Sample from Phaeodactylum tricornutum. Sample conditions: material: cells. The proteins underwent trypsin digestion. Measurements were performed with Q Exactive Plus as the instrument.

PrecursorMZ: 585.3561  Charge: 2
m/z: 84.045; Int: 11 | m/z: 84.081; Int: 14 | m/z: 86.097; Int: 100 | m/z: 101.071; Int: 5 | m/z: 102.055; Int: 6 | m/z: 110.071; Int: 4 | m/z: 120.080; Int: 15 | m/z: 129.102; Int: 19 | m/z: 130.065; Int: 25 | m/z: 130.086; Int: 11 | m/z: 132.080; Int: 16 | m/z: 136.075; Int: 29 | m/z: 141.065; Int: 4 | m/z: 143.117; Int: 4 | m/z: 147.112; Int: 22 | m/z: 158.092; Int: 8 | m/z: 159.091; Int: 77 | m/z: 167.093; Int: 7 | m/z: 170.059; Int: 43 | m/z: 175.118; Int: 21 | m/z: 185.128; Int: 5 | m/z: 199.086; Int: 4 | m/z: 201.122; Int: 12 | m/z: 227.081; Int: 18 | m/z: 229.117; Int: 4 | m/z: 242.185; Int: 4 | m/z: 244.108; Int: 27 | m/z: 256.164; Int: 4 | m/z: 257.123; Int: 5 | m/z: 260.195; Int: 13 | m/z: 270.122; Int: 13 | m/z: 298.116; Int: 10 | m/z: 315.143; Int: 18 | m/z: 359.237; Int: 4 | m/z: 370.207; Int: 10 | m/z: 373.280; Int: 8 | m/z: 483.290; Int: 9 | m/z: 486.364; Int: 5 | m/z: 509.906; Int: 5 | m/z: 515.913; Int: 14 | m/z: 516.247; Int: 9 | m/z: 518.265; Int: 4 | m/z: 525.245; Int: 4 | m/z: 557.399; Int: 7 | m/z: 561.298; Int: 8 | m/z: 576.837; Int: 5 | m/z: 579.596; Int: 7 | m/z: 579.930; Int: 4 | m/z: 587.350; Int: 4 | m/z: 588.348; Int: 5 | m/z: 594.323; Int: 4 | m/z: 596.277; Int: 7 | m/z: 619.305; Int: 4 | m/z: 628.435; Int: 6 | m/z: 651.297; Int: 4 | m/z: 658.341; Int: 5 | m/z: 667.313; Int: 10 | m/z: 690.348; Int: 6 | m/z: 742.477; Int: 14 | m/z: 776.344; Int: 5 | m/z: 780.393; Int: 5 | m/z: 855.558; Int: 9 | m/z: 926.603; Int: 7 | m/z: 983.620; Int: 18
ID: WGALNAALLLK (0.99)
Mods: none | Calculated monoisotopic mass: 1168.6968 Da | Precursor mass error: +0.7 ppm | Intensity explained: 55% | Cleavages seen: 10 of 10 | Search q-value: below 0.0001 | Organism: Phaeodactylum tricornutum | Neutral mass: 1168.698 Da | Residues whose order the peaks leave open: none
Peaks accounted for:
86.097  immonium L/I
159.091  immonium W
244.108  b2
147.112  y1
129.102  y1-H2O
315.143  b3
983.620  y10
742.477  y7
84.081  immonium K-NH3
260.195  y2
130.086  y1-NH3
370.207  ALNA internal
667.313  b7-NH3
855.558  y8
373.280  y3
596.277  b6-NH3
557.399  y5
926.603  y9
628.435  y6
780.393  b8-NH3
576.837  precursor-NH3++
486.364  y4
185.128  AL internal
257.123  NAA internal
242.185  y2-H2O
525.245  b5-NH3
256.164  AAL internal